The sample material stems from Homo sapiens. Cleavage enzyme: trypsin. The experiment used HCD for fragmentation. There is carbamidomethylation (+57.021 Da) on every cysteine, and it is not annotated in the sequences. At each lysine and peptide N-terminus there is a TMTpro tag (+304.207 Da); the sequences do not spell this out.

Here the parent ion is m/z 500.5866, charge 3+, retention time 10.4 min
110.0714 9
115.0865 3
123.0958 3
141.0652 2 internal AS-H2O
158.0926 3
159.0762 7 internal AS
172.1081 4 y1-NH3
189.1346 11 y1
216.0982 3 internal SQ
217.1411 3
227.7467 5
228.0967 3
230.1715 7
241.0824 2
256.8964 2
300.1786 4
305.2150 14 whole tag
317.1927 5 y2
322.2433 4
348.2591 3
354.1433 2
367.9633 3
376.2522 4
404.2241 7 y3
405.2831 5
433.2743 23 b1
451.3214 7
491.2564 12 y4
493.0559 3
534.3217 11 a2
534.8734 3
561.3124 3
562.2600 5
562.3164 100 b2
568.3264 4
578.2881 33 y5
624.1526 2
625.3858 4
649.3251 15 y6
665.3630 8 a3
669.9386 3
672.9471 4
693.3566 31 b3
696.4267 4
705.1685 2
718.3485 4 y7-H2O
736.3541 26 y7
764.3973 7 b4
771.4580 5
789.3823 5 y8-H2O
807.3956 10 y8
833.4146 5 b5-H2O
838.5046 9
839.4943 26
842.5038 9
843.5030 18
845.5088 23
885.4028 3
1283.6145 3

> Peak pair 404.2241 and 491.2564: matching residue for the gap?
Observed 87.0323, residue mass 87.0320, matched to serine (S).

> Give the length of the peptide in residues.
Its length is 11 residues.

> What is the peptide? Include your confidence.
QEMASASSSQR[Methyl] 90%

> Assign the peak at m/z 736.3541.
The peak at m/z 736.3541 is y7: the last 7 residues (SASSSQR), charge 1+.

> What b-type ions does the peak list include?
b1, b2, b3 and b4.

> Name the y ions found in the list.
y1, y2, y3, y4, y5, y6, y7 and y8.

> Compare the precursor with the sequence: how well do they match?
Expected m/z 500.5863; deviation +0.6 ppm.